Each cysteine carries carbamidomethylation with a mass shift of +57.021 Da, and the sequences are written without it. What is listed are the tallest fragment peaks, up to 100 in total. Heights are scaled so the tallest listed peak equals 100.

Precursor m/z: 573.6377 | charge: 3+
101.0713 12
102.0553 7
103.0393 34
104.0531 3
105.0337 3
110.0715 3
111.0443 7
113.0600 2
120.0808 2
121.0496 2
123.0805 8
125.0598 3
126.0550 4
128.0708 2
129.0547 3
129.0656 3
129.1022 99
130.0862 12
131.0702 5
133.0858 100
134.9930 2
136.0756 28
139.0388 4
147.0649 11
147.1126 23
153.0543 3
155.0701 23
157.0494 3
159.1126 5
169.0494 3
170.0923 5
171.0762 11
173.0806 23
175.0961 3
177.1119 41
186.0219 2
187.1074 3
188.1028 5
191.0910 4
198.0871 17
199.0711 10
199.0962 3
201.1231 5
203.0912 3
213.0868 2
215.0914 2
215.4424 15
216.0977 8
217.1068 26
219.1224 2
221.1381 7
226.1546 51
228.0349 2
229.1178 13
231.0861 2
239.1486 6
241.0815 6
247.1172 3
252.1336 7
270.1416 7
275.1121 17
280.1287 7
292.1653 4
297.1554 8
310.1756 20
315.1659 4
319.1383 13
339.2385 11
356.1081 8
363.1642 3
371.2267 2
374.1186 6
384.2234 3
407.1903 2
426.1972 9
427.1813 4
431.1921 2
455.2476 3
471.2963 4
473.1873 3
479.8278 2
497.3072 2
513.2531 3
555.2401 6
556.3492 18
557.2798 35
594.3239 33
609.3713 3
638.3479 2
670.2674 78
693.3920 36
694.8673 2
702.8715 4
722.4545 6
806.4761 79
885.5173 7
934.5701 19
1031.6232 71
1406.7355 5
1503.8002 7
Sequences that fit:
1. QSVEEDPKLVGNLYK	99%
Calculated monoisotopic mass: 1717.8887 Da
Precursor error: +1.5 ppm
Bonds covered: 10 of 14
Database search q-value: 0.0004
Species: Synechocystis sp.
Observed mass: 1717.891 Da
Fragment ions: a1 101.0713, Imm-E 102.0553, y1-H2O 129.1022, y1-NH3 130.0862, Imm-Y 136.0756, y1 147.1126, a2 188.1028, b2-H2O 198.0871, b2-NH3 199.0711, b2 216.0977, y2-H2O 292.1653, b3-H2O 297.1554, y2 310.1756, b3 315.1659, int PKL 339.2385, int EED-H2O 356.1081, int EED 374.1186, int LVGN 384.2234, b4-H2O 426.1972, b4-NH3 427.1813, int VEED 473.1873, b5-H2O 555.2401, y5 594.3239, int PKLVGN 609.3713, y11^2+ 638.3479, b6-H2O 670.2674, y6 693.3920, y12^2+ 702.8715, y7 806.4761, y8 934.5701, y9 1031.6232, y13 1503.8002

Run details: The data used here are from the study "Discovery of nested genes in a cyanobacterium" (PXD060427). Sampled organism(s): Synechocystis sp. PCC 6803. Experimental condition: strain: PCC 6803; material: cells; genotype: wild type with plasmid pVZ322S expressing Chr1_116115-3xFLAG; treatment: bait: Chr1_116115-3xFLAG; time: 24 h after rhamnose induction; medium: CD medium (high-density cultivation); extract: anti-FLAG co-immunoprecipitation eluate. Protease used: trypsin. The measurements were made on Q Exactive HF. Charge deconvolution was applied to those fragments whose charge was readable.